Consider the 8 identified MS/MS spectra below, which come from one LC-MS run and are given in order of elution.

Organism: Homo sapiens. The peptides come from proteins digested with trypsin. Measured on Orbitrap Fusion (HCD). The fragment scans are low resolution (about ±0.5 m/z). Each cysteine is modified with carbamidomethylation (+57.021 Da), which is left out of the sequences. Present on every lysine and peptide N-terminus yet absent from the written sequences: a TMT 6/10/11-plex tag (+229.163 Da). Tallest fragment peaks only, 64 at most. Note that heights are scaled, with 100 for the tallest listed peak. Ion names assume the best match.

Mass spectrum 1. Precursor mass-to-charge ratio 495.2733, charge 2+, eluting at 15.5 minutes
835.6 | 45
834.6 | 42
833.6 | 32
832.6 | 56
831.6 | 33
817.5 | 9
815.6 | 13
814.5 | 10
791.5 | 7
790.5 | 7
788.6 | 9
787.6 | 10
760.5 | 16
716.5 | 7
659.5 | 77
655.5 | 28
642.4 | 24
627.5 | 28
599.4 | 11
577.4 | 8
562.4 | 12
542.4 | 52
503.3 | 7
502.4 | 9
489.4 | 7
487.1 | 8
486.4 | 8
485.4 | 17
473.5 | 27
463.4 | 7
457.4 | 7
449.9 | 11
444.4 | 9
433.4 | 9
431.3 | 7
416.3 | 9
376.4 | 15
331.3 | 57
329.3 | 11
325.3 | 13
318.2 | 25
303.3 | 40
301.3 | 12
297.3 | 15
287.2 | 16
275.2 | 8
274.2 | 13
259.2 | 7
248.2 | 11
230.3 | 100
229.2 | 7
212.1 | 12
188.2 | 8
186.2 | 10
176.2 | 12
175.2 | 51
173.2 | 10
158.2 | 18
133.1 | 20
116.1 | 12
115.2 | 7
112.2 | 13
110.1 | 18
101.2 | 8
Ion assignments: 175.2 (y1+); 562.4 (y5+); 659.5 (y6+); 331.3 (b1+); 485.4 (b3+); 542.4 (b4+); 655.5 (b5+); 815.6 (b6+); 158.2 (y1-NH3+); 318.2 (y2-NH3+); 431.3 (y3-NH3+); 642.4 (y6-NH3+); 303.3 (a1+); 457.4 (a3+); 787.6 (a6+)
Rank 1: TPGGLCR, 98%
Monoisotopic mass: 988.5327 Da

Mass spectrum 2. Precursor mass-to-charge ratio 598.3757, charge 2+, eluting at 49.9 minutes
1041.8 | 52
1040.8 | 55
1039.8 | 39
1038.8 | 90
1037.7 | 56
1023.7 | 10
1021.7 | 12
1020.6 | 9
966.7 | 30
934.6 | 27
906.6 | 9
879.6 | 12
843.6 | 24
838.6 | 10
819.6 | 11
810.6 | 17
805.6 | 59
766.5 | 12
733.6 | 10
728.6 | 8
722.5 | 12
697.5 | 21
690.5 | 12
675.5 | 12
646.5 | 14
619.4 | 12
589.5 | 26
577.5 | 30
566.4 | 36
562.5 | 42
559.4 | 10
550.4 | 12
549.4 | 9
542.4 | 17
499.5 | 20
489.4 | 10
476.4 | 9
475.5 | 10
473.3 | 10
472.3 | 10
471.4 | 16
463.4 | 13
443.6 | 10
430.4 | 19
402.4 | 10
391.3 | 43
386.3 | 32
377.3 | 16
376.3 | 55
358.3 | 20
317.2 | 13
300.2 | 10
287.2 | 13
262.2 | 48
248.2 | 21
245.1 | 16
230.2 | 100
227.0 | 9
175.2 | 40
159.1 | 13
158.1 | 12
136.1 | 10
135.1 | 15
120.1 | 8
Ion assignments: 376.3 (y1+); 463.4 (y2+); 550.4 (y3+); 697.5 (y4+); 810.6 (y5+); 287.2 (b1+); 386.3 (b2+); 499.5 (b3+); 646.5 (b4+); 733.6 (b5+); 471.4 (a3+); 358.3 (a2+ or y1-H2O+); 589.5 (p-H2O++); 120.1 (imm(F)); 377.3 (y1+ isotope)
Rank 1: GVLFSSK, 90%
Monoisotopic mass: 1194.7378 Da

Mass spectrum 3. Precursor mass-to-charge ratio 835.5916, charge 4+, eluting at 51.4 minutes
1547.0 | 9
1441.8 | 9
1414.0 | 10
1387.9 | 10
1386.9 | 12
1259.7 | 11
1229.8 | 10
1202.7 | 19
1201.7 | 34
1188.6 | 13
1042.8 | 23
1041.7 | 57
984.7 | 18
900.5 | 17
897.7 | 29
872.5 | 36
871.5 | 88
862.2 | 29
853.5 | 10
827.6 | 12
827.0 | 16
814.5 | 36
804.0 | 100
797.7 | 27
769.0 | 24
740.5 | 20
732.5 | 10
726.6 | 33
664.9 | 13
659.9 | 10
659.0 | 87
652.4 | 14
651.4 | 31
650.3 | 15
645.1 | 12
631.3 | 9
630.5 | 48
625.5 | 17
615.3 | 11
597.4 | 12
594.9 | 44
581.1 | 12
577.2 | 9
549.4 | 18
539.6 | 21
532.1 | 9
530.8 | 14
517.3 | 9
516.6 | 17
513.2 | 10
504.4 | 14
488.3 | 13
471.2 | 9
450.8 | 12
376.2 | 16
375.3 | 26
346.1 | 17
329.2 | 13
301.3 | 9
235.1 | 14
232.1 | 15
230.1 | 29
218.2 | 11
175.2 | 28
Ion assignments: 175.2 (y1+); 375.3 (y3+); 504.4 (y4+); 651.4 (y5+); 814.5 (y6+); 871.5 (y7+); 984.7 (y8+); 1041.7 (y9+); 1201.7 (y10+); 488.3 (b4+); 625.5 (b5+); 900.5 (b7+); 450.8 (b7++); 530.8 (b8++); 1188.6 (b9+); 594.9 (b9++); 1259.7 (b10+); 630.5 (b10++); 659.0 (b11++); 740.5 (b12++); 769.0 (b13++); 797.7 (b14++); 862.2 (b15++); 897.7 (b16++); 597.4 (a5+); 652.4 (y5+ isotope); 872.5 (y7+ isotope); 1042.8 (y9+ isotope); 1202.7 (y10+ isotope)
Rank 1: GGSGHCDCQAGYGGEACGQCGLGYFEAER, 99%
Monoisotopic mass: 3338.3437 Da

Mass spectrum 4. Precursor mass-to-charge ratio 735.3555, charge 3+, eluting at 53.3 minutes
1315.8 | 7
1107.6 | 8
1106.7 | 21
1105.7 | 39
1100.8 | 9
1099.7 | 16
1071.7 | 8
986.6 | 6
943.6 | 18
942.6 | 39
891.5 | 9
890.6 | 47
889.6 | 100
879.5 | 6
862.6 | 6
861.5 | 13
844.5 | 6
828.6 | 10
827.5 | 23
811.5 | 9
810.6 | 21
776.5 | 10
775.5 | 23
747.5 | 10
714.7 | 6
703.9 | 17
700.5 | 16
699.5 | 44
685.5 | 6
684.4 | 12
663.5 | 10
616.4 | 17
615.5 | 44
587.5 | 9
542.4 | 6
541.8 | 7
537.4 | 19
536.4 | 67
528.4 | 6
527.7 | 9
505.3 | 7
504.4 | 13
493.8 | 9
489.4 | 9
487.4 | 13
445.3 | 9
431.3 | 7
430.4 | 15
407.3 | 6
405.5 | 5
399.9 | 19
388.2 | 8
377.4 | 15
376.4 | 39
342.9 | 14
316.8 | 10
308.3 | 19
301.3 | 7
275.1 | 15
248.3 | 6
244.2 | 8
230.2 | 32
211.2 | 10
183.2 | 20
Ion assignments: 376.4 (y1+); 536.4 (y2+); 699.5 (y3+); 827.5 (y4+); 942.6 (y5+); 1105.7 (y6+); 1315.8 (y8+); 301.3 (b1+); 430.4 (b2+); 487.4 (b3+); 615.5 (b4+); 308.3 (b4++); 775.5 (b5+); 889.6 (b6+); 445.3 (b6++); 986.6 (b7+); 493.8 (b7++); 1099.7 (b8+); 810.6 (y4-NH3+); 587.5 (a4+); 747.5 (a5+); 861.5 (a6+); 537.4 (y2+ isotope); 616.4 (b4+ isotope); 700.5 (y3+ isotope); 776.5 (b5+ isotope); 811.5 (y4-NH3+ isotope); 828.6 (y4+ isotope); 890.6 (b6+ isotope); 943.6 (y5+ isotope); 1100.8 (b8+ isotope); 1106.7 (y6+ isotope)
Rank 1: AEGQCNPLYDQYCK, 99%
Monoisotopic mass: 2203.0444 Da

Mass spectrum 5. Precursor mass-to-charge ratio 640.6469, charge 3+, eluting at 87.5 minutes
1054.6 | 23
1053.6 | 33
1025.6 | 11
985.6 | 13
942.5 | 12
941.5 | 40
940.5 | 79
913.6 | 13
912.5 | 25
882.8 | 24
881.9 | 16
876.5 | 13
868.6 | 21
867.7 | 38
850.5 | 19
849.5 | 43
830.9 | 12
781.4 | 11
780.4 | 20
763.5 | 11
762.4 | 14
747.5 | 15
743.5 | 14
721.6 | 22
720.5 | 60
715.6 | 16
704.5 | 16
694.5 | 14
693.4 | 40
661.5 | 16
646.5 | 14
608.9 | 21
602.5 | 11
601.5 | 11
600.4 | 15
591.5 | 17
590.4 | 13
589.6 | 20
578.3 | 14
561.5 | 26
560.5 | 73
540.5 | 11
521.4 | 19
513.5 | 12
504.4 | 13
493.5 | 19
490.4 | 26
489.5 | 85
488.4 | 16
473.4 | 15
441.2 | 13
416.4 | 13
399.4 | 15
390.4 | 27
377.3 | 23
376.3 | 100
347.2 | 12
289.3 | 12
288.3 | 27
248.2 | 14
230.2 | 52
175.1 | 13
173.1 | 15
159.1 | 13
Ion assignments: 376.3 (y1+); 489.5 (y2+); 560.5 (y3+); 720.5 (y4+); 867.7 (y5+); 390.4 (b1+); 521.4 (b2+); 578.3 (b3+); 693.4 (b4+); 780.4 (b5+); 940.5 (b6+); 1053.6 (b7+); 762.4 (b5-H2O+); 493.5 (a2+); 377.3 (y1+ isotope); 490.4 (y2+ isotope); 561.5 (y3+ isotope); 694.5 (b4+ isotope); 721.6 (y4+ isotope); 781.4 (b5+ isotope); 868.6 (y5+ isotope); 941.5 (b6+ isotope); 1054.6 (b7+ isotope)
Rank 1: CMGDSCIFCALK, 99%
Monoisotopic mass: 1918.9179 Da

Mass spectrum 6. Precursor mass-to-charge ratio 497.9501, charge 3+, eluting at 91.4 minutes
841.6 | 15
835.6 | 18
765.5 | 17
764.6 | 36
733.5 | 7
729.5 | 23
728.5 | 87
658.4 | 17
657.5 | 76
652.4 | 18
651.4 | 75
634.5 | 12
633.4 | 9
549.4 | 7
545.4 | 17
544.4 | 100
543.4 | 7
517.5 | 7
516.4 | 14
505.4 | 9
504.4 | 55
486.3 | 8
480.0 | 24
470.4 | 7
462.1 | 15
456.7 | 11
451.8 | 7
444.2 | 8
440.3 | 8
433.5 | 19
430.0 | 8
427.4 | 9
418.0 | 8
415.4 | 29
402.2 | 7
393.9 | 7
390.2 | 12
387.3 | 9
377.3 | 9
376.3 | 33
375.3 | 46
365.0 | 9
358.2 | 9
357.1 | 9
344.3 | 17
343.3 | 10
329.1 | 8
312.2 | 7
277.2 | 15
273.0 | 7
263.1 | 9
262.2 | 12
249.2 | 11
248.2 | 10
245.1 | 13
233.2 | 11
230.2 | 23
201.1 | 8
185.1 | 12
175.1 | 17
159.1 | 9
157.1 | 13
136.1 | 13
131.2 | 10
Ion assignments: 175.1 (y1+); 262.2 (y2+); 375.3 (y3+); 504.4 (y4+); 651.4 (y5+); 764.6 (y6+); 835.6 (y7+); 344.3 (b1+); 415.4 (b2+); 544.4 (b3+); 657.5 (b4+); 728.5 (b5+); 365.0 (b5++); 841.6 (b6+); 634.5 (y5-NH3+); 387.3 (a2+); 516.4 (a3+); 505.4 (y4+ isotope); 545.4 (b3+ isotope); 652.4 (y5+ isotope); 658.4 (b4+ isotope); 729.5 (b5+ isotope); 765.5 (y6+ isotope)
Rank 1: NAELALFELSR, 99%
Monoisotopic mass: 1490.8296 Da

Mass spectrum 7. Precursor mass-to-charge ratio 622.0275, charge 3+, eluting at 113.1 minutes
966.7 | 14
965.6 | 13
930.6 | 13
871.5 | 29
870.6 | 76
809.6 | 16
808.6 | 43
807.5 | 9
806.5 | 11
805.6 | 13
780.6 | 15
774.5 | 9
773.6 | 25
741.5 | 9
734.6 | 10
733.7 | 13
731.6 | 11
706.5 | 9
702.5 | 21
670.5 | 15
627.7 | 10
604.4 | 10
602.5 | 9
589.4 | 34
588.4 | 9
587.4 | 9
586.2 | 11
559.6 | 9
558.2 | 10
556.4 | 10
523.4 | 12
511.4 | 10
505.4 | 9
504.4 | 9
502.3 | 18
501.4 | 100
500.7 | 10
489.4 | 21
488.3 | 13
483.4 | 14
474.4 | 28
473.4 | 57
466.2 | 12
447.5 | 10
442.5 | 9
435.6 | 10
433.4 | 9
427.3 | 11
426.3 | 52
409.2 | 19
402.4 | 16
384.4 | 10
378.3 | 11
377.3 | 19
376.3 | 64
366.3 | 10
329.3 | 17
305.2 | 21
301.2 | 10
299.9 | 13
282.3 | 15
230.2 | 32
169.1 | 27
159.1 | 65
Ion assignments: 329.3 (y3+); 426.3 (y4+); 589.4 (y5+); 702.5 (y6+); 773.6 (y7+); 870.6 (y8+); 301.2 (b1+); 402.4 (b2+); 501.4 (b3+); 808.6 (b6+); 384.4 (b2-H2O+); 483.4 (b3-H2O+); 473.4 (a3+); 780.6 (a6+); 159.1 (imm(W)); 427.3 (y4+ isotope); 502.3 (b3+ isotope); 774.5 (y7+ isotope); 809.6 (b6+ isotope); 871.5 (y8+ isotope)
Rank 1: ATVPPLWPALYPPGR, 99%
Monoisotopic mass: 1863.0610 Da

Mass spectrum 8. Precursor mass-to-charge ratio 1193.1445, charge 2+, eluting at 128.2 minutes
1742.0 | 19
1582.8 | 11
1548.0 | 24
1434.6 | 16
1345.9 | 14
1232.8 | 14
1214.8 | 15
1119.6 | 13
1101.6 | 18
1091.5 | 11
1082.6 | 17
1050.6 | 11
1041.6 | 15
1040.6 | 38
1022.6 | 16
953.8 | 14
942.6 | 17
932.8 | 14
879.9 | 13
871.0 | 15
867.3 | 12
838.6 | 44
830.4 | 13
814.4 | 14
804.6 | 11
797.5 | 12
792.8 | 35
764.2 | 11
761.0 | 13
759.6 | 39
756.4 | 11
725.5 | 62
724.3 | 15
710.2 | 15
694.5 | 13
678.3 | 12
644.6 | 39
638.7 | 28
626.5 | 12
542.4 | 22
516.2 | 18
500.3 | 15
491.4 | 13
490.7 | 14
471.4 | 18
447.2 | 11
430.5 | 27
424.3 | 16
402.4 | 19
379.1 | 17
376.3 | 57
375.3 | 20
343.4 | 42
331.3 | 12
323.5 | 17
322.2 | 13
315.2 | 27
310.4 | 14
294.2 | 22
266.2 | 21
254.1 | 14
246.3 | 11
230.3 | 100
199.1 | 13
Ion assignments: 376.3 (y1+); 491.4 (y2+); 638.7 (y3+); 725.5 (y4+); 838.6 (y5+); 953.8 (y6+); 1040.6 (y7+); 814.4 (y13++); 1742.0 (y14+); 343.4 (b1+); 430.5 (b2+); 644.6 (b4+); 759.6 (b5+); 1119.6 (b9+); 1232.8 (b10+); 1345.9 (b11+); 1548.0 (b13+); 626.5 (b4-H2O+); 1101.6 (b9-H2O+); 1214.8 (b10-H2O+); 315.2 (a1+); 402.4 (a2+); 1041.6 (y7+ isotope)
Rank 1: LSTIDESGSILSDISFDK, 99%
Monoisotopic mass: 2384.2728 Da